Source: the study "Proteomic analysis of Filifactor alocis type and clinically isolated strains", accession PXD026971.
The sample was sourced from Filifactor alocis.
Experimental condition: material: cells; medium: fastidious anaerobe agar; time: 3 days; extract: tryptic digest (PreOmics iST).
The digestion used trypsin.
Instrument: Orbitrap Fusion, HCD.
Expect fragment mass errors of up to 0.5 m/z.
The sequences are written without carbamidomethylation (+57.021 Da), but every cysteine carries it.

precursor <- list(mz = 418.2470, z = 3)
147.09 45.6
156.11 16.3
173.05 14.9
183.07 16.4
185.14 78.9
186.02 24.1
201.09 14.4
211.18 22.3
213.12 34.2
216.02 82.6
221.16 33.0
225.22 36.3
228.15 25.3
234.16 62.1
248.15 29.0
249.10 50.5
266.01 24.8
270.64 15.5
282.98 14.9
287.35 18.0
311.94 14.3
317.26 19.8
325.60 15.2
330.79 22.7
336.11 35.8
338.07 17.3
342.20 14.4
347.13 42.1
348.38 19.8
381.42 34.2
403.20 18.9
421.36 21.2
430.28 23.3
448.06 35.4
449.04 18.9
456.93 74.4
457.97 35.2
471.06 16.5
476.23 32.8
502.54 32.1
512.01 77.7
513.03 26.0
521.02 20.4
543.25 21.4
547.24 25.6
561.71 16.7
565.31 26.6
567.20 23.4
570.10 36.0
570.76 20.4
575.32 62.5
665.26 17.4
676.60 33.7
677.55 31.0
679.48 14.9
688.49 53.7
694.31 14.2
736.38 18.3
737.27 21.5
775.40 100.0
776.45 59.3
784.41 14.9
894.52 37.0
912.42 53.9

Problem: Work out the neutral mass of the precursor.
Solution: Taking the proton mass 1.00728 off the m/z and then multiplying by 3 gives 1251.719 Da.

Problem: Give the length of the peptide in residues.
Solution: Number of residues: 11.

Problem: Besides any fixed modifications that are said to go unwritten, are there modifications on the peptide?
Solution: None to report.

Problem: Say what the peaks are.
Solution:
147.09	y1 +K
234.16	y2 +S
347.13	y3 +L
476.23	y4 +E
575.32	y5 +V
688.49	y6 +L
775.40	y7 +S
912.42	y8 +H
456.93	y8++
521.02	y9++ +Q
570.10	y10++ +V
213.12	b2 +IV
565.31	b5 +QHS
282.98	b5++
547.24	b5-H2O
330.79	b6-H2O++
185.14	a2
776.45	y7 13C

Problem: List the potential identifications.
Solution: IVQHSLVELSK
Confidence in the match: confident, 99%
Alternative assignments: none close